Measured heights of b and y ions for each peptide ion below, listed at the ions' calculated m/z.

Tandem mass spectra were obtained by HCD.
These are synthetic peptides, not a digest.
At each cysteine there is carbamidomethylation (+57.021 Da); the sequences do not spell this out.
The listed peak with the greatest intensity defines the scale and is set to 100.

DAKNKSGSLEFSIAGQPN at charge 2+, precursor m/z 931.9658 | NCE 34
133.0608/9 <y1>
187.0713/2 <b2>
230.1135/100 <y2>
315.1663/2 <b3>
358.1721/1 <y3>
415.1936/1 <y4>
429.2092/4 <b4>
451.2405/1 <b9^2+>
486.2307/1 <y5>
515.7618/1 <b10^2+>
557.3042/3 <b5>
589.2960/1 <b11^2+>
599.3148/1 <y6>
632.8120/3 <b12^2+>
644.3362/2 <b6>
686.3468/1 <y7>
689.3541/1 <b13^2+>
701.3577/1 <b7>
724.8726/1 <b14^2+>
753.3834/1 <b15^2+>
788.3897/2 <b8>
817.4127/1 <b16^2+>
874.4523/1 <y17^2+>
901.4738/2 <b9>
1030.5164/3 <b10>
1177.5848/2 <b11>
1264.6168/2 <b12>
1377.7009/1 <b13>
1448.7380/1 <b14>
1505.7594/1 <b15>

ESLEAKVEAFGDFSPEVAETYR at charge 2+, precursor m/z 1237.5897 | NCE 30
175.1190/27 <y1>
217.0819/19 <b2>
330.1660/29 <b3>
338.1823/18 <y2>
439.2299/36 <y3>
459.2086/43 <b4>
530.2457/66 <b5>
639.3097/45 <y5>
658.3406/25 <b6>
738.3781/35 <y6>
757.4091/100 <b7>
886.4517/59 <b8>
957.4888/37 <b9>
964.4734/77 <y8>
972.9705/13 <y17^2+>
1008.4891/10 <y18^2+>
1051.5055/41 <y9>
1198.5739/73 <y10>
1370.6223/92 <y12>
1517.6907/59 <y13>
1588.7278/45 <y14>
1717.7704/50 <y15>

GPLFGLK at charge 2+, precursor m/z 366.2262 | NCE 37
147.1128/92 <y1>
155.0815/100 <b2>
260.1969/30 <y2>
268.1656/8 <b3>
317.2183/69 <y3>
337.7154/6 <y6^2+>
415.2340/4 <b4>
464.2867/72 <y4>
577.3708/41 <y5>